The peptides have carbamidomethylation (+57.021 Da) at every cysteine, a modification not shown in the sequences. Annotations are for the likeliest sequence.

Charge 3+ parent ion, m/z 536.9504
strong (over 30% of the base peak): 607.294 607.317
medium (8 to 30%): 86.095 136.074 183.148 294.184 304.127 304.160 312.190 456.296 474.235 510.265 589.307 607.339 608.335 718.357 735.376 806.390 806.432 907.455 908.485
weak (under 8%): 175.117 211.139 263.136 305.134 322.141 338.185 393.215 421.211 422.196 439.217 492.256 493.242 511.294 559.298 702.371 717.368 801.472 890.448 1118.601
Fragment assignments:
| m/z | ion |
|---|---|
| 175.117 | y(1) |
| 338.185 | y(2) |
| 510.265 | y(4) |
| 607.317 | y(5) |
| 304.160 | y(5)++ |
| 735.376 | y(6) |
| 907.455 | y(8) |
| 559.298 | y(10)++ |
| 322.141 | b(3) |
| 421.211 | b(4) |
| 589.307 | b(6) |
| 702.371 | b(7) |
| 422.196 | y(3)-NH3 |
| 492.256 | y(4)-H2O |
| 493.242 | y(4)-NH3 |
| 717.368 | y(6)-H2O |
| 718.357 | y(6)-NH3 |
| 890.448 | y(8)-NH3 |
| 304.127 | b(3)-H2O |
| 474.235 | b(5)-H2O |
| 263.136 | int YV |
| 312.190 | int PLT |
| 608.335 | int PLTAQP |
| 86.095 | imm L/I |
| 136.074 | imm Y |
Proposed sequence: ASYVAPLTAQPATYR
Estimated confidence: 99%
Alternatives: none
Calculated monoisotopic mass: 1607.8308 Da | Mass error: -0.9 ppm | Source protein: RNA-binding protein 14 (RBM14, Q96PK6) | Species: Homo sapiens | Residues whose order the peaks leave open: A1-Y3, T8-A9, A12-T13

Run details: Sample source (organism): Homo sapiens. Conditions of this sample: material: induced pluripotent stem cells; strain: 32R1-P32. Digestion enzyme: trypsin. Which instrument? TripleTOF 5600.